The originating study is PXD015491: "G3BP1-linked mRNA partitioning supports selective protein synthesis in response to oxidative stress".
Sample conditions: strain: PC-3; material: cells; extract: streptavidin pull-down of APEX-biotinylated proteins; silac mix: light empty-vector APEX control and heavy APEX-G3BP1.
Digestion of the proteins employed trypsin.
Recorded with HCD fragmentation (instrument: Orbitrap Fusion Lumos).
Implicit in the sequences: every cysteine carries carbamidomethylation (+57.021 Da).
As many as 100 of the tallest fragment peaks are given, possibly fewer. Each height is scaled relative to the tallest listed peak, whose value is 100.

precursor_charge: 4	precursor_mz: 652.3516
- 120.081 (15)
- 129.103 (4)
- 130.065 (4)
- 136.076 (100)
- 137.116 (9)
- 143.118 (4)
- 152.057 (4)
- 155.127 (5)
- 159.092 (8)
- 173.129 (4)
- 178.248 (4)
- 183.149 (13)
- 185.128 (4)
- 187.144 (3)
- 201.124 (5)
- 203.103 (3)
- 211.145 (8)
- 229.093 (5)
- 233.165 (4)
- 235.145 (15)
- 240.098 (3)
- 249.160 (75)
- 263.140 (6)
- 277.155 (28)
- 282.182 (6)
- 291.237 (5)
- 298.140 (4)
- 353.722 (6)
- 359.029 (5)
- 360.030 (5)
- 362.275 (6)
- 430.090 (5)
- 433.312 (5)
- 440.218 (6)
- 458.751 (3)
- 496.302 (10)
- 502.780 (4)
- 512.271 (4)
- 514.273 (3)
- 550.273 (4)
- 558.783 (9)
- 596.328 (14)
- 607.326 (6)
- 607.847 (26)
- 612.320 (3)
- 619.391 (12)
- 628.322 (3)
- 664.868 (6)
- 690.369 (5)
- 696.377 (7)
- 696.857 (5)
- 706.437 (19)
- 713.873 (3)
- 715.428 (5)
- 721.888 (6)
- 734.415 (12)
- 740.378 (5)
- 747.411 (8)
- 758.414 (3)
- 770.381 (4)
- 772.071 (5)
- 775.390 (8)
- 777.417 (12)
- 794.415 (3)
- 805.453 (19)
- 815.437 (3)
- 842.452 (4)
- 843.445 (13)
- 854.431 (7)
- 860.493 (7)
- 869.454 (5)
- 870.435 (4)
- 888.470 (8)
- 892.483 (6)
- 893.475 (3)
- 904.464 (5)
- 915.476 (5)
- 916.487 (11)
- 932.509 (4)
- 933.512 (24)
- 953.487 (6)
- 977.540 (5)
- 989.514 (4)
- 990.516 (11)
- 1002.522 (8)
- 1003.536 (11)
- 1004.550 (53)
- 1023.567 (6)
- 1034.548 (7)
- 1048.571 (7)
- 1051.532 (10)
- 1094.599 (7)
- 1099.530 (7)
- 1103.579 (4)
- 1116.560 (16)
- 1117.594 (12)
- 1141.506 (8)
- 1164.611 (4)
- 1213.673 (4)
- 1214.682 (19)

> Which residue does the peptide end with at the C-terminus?
Residue: lysine (K).

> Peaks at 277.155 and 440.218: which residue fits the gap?
Gap 163.063: tyrosine (Y), residue mass 163.063.

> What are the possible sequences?
1. YLYVDK(+8)NFINNPLAQADWAAK(+8)K(+8), probability 99%

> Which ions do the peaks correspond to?
136.076 -> Y immonium, 249.160 -> a2, 1004.550 -> y9, 277.155 -> b2, 607.847 -> y11++, 933.512 -> y8, 805.453 -> y7, 1214.682 -> y11, 120.081 -> F immonium, 235.145 -> YV-CO internal, 843.445 -> y15-NH3++, 183.149 -> PL-CO internal, 777.417 -> y20+++, 734.415 -> y6, 619.391 -> y5, 916.487 -> y8-NH3, 1051.532 -> b8, 137.116 -> y1-H2O, 159.092 -> W immonium, 211.145 -> PL internal, 1034.548 -> y18++, 263.140 -> YV internal, 721.888 -> y13++, 440.218 -> b3, 362.275 -> y3, 664.868 -> y12++, 282.182 -> PLA internal, 904.464 -> b7, 229.093 -> NN internal, 291.237 -> y2, 696.857 -> b11++, 155.127 -> y1, 433.312 -> y4, 502.780 -> y9++, 173.129 -> y3-NH3++, 1164.611 -> b9, 185.128 -> LA internal, 458.751 -> y8-NH3++, 514.273 -> YVDK(+8) internal